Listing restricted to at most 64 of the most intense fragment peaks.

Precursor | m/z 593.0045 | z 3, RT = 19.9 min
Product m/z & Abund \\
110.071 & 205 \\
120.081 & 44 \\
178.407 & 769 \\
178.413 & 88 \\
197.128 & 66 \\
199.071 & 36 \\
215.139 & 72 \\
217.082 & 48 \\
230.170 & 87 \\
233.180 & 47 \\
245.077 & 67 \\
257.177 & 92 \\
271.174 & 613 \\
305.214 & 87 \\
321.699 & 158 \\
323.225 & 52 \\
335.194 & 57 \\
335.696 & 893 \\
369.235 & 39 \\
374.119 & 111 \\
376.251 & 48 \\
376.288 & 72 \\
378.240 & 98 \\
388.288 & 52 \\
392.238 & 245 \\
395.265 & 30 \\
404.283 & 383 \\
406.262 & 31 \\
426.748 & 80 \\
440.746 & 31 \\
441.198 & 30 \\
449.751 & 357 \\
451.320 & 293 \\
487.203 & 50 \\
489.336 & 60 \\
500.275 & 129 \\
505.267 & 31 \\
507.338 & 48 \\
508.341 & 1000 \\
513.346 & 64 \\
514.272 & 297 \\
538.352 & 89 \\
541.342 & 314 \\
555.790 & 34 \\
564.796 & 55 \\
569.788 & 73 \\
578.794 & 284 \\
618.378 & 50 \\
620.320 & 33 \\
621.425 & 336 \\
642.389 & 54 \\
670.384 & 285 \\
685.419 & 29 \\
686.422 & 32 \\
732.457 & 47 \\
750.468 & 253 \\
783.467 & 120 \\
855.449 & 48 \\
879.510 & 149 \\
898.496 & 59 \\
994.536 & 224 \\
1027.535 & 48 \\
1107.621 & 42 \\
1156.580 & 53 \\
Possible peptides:
  [+304.2071]-VHELN[+0.9840]EEIGK[+304.2071] (prob. 99%)
Theoretical neutral mass: 1775.9915 Da; Precursor error: +0.1 ppm; Bond coverage: 9 of 9; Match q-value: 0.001; Stretches of unproven order: none
Peak annotations: 110.071 [immonium H], 217.082 [internal-N[+0.9840]E-CO], 245.077 [internal-N[+0.9840]E], 271.174 [b2^2], 305.214 [cleaved tag], 335.696 [b3^2], 374.119 [internal-N[+0.9840]EE], 376.288 [a1], 392.238 [b4^2], 404.283 [b1], 440.746 [b5-H2O^2], 449.751 [b5^2], 451.320 [y1], 487.203 [internal-ELN[+0.9840]E], 505.267 [b6-H2O^2], 508.341 [y2], 513.346 [a2], 514.272 [b6^2], 541.342 [b2], 569.788 [b7-H2O^2], 578.794 [b7^2], 621.425 [y3], 642.389 [a3], 670.384 [b3], 732.457 [y4-H2O], 750.468 [y4], 783.467 [b4], 879.510 [y5], 898.496 [b5], 994.536 [y6], 1027.535 [b6], 1107.621 [y7], 1156.580 [b7]

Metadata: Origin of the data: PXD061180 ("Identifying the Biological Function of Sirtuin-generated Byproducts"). This one is from Homo sapiens. Sample details: strain: HCT116; material: cell lysate; extract: soluble fraction after 48-58 °C heat gradient; multiplexed treatments: water control, O-acetyl-ADP-ribose, ADP-ribose, nicotinamide, NAD, AMP (1 mM each). The peptides result from digestion with trypsin. The instrument in this experiment was Orbitrap Fusion Lumos; ions were fragmented by HCD.